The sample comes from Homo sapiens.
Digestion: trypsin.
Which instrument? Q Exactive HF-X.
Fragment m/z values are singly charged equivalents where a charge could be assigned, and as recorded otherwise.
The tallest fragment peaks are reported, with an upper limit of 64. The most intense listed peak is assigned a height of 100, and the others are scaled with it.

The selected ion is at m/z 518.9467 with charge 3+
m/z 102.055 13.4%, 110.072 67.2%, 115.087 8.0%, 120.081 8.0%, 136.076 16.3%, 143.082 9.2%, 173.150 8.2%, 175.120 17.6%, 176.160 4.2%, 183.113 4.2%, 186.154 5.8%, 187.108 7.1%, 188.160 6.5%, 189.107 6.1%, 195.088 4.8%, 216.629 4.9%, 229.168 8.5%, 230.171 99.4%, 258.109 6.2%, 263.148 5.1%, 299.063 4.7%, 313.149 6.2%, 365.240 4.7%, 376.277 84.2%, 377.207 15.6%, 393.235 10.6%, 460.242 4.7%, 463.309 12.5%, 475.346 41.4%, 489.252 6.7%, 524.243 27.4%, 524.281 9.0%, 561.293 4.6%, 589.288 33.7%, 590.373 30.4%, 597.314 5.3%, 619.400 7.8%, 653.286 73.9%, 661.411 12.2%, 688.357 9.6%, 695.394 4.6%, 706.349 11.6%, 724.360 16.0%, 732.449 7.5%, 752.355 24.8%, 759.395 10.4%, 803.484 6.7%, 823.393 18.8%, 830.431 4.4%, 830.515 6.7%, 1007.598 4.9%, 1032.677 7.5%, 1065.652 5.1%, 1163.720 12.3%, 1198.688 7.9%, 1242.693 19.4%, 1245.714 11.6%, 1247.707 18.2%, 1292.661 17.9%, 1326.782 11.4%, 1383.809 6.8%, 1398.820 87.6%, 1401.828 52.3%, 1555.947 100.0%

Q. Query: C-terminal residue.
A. Lysine, i.e. K.

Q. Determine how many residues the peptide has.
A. It has 10 residues.

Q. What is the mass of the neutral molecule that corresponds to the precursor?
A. Mass (neutral) 1553.818 Da, computed as (m/z − 1.00728) × 3.

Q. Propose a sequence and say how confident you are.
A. {"(tmt)-M(ox)M(ox)EVAAADVK(tmt)": "firm, 99%"}

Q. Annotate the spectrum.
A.
102.06 Imm-E
230.17 tag ion
258.11 internal AAD
376.28 y1
377.21 b1
460.24 b2-CH4SO
475.35 y2
524.24 b2
589.29 b3-CH4SO
590.37 y3
653.29 b3
661.41 y4
688.36 b4-CH4SO
724.36 a4
732.45 y5
752.36 b4
759.40 b5-CH4SO
803.48 y6
823.39 b5
830.43 b6-CH4SO

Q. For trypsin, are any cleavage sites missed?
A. There are none.

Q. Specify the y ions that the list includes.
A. y1, y2, y3, y4, y5 and y6.

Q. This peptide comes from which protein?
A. Cytosolic non-specific dipeptidase (CNDP2, Q96KP4), residues 44 to 53.

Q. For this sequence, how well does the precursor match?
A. The calculated value is m/z 518.9472, and the resulting error is -1.0 ppm.